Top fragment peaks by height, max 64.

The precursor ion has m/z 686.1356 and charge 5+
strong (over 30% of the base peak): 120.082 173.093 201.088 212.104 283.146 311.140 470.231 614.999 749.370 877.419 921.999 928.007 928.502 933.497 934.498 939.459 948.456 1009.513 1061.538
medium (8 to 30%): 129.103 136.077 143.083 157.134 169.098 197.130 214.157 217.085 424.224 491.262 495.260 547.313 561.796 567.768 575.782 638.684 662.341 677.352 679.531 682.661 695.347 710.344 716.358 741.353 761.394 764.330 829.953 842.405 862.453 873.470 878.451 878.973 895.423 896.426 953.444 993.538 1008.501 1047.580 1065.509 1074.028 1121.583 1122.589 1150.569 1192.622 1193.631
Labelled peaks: 741.353 = y6; 842.405 = y7; 939.459 = y8; 470.231 = y8^2; 1150.569 = y10; 575.782 = y10^2; 710.344 = b13^2; 129.103 = y1-H2O; 877.419 = y15-H2O^2; 197.130 = a2; 136.077 = Imm-Y
Top hit: [Gln->pyro-Glu]-QITDLLDAAGM[Oxidation]KYHVYDETIPNPTDENVHK, 60%
Probable second peptide in the scan: AEVDTEHLLLALSDSDVVK, 3+, precursor 685.36. Ions: 201.088 = b2; 547.313 = y5; 662.341 = y6; 749.370 = y7; 862.453 = y8; 895.423 = b8; 933.497 = y9; 1008.501 = b9; 1121.583 = b10; 1192.622 = b11

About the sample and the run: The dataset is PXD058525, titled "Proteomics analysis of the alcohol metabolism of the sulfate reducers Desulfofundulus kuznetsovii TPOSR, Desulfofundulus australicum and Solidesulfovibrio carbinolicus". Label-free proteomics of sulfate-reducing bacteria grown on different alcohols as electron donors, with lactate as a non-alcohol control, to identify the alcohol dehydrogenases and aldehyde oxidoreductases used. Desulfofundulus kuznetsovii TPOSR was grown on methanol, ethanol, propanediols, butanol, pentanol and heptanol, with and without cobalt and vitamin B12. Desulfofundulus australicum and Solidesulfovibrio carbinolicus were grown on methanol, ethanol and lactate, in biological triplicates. Proteins were cut into peptides with trypsin. Fragmentation was carried out by HCD, with Orbitrap Exploris 480 as the instrument.